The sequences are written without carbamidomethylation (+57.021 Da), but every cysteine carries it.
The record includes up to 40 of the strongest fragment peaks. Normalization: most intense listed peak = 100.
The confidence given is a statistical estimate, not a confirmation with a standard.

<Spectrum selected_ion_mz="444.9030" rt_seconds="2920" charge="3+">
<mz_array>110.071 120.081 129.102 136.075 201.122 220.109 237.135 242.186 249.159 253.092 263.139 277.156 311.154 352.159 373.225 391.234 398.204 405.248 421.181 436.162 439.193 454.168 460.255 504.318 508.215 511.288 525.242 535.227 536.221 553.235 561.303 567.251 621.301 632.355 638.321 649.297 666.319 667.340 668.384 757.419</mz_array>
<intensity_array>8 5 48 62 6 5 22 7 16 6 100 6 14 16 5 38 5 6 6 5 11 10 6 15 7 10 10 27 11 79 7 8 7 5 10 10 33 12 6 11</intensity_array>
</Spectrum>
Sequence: VHDSNIYIKPF
Probability correct: 99%
Monoisotopic mass: 1331.6874 Da | Explained intensity: 75% | Backbone bonds with an ion: 8 of 10 | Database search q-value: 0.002 | Protein: Protein phosphatase 1H (Ppm1h, Q5M821)
What each peak is: 263.14 y2, 391.23 y3, 504.32 y4, 237.14 b2, 352.16 b3, 439.19 b4, 553.24 b5, 666.32 b6, 373.23 y3-H2O, 421.18 b4-H2O, 535.23 b5-H2O, 649.30 b6-NH3, 525.24 a5, 638.32 a6, 242.19 int. IK, 249.16 int. IY-CO, 253.09 int. HD, 277.16 int. IY, 405.25 int. YIK, 454.17 int. HDSN, 110.07 H immonium, 120.08 F immonium, 136.08 Y immonium

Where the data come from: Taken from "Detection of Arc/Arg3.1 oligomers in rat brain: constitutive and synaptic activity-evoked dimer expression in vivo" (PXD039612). Source species: Rattus norvegicus. Peptides were produced with trypsin as the protease. Spectra were recorded on Orbitrap Exploris 480 using HCD fragmentation.